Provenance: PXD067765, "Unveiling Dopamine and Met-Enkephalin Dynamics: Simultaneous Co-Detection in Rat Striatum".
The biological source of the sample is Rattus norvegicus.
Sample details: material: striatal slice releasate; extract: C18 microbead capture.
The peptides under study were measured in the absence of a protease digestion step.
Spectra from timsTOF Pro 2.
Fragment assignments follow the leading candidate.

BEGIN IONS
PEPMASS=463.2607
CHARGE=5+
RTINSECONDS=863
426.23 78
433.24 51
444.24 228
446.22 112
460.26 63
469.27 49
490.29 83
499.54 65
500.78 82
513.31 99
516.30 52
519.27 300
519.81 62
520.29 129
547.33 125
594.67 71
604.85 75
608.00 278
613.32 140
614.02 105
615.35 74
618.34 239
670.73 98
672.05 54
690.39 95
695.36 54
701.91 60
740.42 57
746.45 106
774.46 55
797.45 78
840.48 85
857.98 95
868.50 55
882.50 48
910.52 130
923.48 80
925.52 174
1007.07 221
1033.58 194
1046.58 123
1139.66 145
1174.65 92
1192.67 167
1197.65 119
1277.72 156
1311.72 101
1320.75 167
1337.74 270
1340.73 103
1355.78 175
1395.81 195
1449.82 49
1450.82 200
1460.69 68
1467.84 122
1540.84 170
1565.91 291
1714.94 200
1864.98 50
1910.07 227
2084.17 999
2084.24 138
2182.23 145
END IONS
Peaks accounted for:
519.27,y5
618.34,y6 +V
746.45,y7 +K
1046.58,y10 +ATQ
1174.65,y11 +K
1311.72,y12 +H
1714.94,y15 +KQF
857.98,y15 2+
1007.07,y18 2+ +GLK
2084.17,y19 +A
1337.74,b12
670.73,b18 3+
1033.58,y19-H2O 2+
1320.75,b12-NH3
444.24,int. KVSE
Best candidate: (+42.01)-SVAGLKKQFHKATQKVSEKVG (prob. 0.99)
Modifications: acetylation on the N-terminus
Chemical formula: C103H174N30O30
Monoisotopic mass: 2311.3012 Da
Share of listed intensity explained: 39%
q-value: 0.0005
From protein: Endophilin-A1 (Sh3gl2, O35179)
Organism: Rattus norvegicus
Precursor neutral mass: 2311.267 Da
Order not fixed by the main ion series: S1-V2, G4-K6, K7-F9, T13-Q14, S17-E18, K19-G21